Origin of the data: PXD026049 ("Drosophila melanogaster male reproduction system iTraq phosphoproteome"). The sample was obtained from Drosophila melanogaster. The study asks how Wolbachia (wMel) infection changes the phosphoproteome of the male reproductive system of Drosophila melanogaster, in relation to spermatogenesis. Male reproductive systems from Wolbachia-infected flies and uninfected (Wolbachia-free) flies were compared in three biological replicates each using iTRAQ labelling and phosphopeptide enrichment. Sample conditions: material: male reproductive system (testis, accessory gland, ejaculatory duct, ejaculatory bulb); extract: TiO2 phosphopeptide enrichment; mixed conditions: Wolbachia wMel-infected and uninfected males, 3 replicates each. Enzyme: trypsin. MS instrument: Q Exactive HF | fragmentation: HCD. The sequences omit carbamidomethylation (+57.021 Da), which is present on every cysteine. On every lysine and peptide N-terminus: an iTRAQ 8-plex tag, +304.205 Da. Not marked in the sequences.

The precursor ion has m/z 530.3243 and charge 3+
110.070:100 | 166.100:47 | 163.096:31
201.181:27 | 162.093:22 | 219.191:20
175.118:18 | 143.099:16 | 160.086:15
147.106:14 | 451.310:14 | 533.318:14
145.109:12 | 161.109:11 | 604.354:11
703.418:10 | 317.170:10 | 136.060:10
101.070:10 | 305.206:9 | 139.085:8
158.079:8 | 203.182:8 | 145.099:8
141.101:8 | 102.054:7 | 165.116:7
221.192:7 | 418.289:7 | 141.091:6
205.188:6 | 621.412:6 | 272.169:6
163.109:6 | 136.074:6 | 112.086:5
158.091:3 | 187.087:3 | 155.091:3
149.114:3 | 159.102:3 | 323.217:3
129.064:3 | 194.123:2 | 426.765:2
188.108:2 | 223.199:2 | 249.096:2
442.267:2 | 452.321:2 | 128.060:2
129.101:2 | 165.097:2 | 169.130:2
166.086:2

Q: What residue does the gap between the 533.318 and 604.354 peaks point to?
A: Difference 71.036, in line with alanine (A) (residue mass 71.037).

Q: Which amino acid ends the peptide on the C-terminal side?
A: Lysine, written K.

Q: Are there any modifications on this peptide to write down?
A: None.

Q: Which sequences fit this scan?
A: {"LDAVHQGLK": 0.99}

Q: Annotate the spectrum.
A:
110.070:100 immonium H | 166.100:47 none | 163.096:31 none
201.181:27 none | 162.093:22 none | 219.191:20 none
175.118:18 none | 143.099:16 none | 160.086:15 none
147.106:14 none | 451.310:14 y1 | 533.318:14 b2
145.109:12 none | 161.109:11 none | 604.354:11 b3
703.418:10 b4 | 317.170:10 none | 136.060:10 none
101.070:10 immonium Q | 305.206:9 whole tag | 139.085:8 none
158.079:8 none | 203.182:8 none | 145.099:8 none
141.101:8 none | 102.054:7 none | 165.116:7 none
221.192:7 none | 418.289:7 b1 | 141.091:6 none
205.188:6 none | 621.412:6 y3 | 272.169:6 none
163.109:6 none | 136.074:6 none | 112.086:5 none
158.091:3 none | 187.087:3 none | 155.091:3 none
149.114:3 none | 159.102:3 none | 323.217:3 none
129.064:3 none | 194.123:2 none | 426.765:2 none
188.108:2 none | 223.199:2 none | 249.096:2 none
442.267:2 none | 452.321:2 none | 128.060:2 none
129.101:2 none | 165.097:2 none | 169.130:2 none
166.086:2 none

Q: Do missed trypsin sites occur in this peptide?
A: No, none.

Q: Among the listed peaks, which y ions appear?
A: y1 and y3.

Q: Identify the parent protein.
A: GH14654p (GstE1, Q7KK90), residues 133 to 141.

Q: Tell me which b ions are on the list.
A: b1, b2, b3 and b4.